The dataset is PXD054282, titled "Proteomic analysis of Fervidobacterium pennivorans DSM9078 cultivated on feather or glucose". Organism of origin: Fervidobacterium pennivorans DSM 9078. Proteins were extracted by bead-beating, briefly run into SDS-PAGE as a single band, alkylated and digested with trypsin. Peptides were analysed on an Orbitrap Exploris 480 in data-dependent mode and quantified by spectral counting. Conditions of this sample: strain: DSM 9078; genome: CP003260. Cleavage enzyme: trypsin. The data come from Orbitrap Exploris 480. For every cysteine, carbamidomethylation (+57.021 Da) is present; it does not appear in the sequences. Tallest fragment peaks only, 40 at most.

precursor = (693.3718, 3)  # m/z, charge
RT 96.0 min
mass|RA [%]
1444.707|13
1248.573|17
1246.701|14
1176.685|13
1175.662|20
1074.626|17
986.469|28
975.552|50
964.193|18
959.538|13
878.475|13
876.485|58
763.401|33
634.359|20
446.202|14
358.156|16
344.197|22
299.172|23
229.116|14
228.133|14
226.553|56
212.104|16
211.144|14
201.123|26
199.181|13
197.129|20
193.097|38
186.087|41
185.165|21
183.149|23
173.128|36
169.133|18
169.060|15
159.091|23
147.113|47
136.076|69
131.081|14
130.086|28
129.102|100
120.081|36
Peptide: LPNGWTYATVVLEKDLMK
Est. probability: 0.99
Modifications: none
Chemical formula: C96H152N22O27S
Monoisotopic mass: 2077.0918 Da
Bonds covered: 9 of 17
Protein match: Methyl-accepting chemotaxis protein (Ferpe_0218, H9UA26)
Protein positions: 257-274
Species: Fervidobacterium pennivorans
Order not shown by the fragments: L1-P2, N3-Y7, K14-M17
Identified fragments: 129.102: y1-H2O+; 136.076: Imm-Y; 876.485: y7+; 975.552: y8+; 147.113: y1+; 173.128: int. TV-CO; 763.401: y6+; 130.086: y1-NH3+; 986.469: b9-H2O+; 201.123: int. TV; 159.091: Imm-W; 183.149: a2+; 634.359: y5+; 1175.662: y10+; 1074.626: y9+; 212.104: int. PN; 1246.701: y11+; 211.144: b2+; 229.116: int. DL